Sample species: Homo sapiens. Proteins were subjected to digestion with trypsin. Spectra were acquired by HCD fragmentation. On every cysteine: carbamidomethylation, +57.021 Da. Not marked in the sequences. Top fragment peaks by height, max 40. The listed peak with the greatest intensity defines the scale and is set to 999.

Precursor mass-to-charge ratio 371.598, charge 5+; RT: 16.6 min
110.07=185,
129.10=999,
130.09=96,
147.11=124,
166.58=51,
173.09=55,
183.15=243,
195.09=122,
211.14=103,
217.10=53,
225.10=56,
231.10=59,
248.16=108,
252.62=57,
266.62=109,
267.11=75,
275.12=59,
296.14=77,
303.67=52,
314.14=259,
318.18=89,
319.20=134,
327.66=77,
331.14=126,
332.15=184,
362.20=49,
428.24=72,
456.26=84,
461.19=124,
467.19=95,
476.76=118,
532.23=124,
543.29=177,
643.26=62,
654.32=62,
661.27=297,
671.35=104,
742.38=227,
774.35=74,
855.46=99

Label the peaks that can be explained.
| m/z | ion |
|---|---|
| 110.07 | imm. H |
| 129.10 | y1-18 |
| 130.09 | y1-17 |
| 147.11 | y1 |
| 166.58 | b3(2+) |
| 173.09 | internal AT |
| 183.15 | internal PL-28 |
| 195.09 | b2 |
| 211.14 | internal PL |
| 225.10 | internal SH |
| 231.10 | b4(2+) |
| 248.16 | y2 |
| 266.62 | b5(2+) |
| 267.11 | internal HE |
| 275.12 | internal HH |
| 296.14 | internal SHA |
| 314.14 | b3-18 |
| 318.18 | y9(3+) |
| 319.20 | y3 |
| 327.66 | y6-17(2+) |
| 331.14 | b6(2+) |
| 332.15 | b3 |
| 428.24 | y8(2+) |
| 456.26 | y4 |
| 461.19 | b4 |
| 467.19 | internal HEAE |
| 476.76 | y9(2+) |
| 532.23 | b5 |
| 543.29 | y5 |
| 643.26 | b6-18 |
| 654.32 | y6-17 |
| 661.27 | b6 |
| 671.35 | y6 |
| 742.38 | y7 |
| 774.35 | b7 |
| 855.46 | y8 |

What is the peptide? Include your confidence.
GHHEAEIKPLAQSHATK
Match probability: 99%

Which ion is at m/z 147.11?
Identity of m/z 147.11: y1 - the last residue (K), charge 1+.

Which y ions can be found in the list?
y1, y2, y3, y4, y5, y6, y7, y8 and y9.

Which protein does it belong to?
Myoglobin (MB, P02144), residues 81 to 97.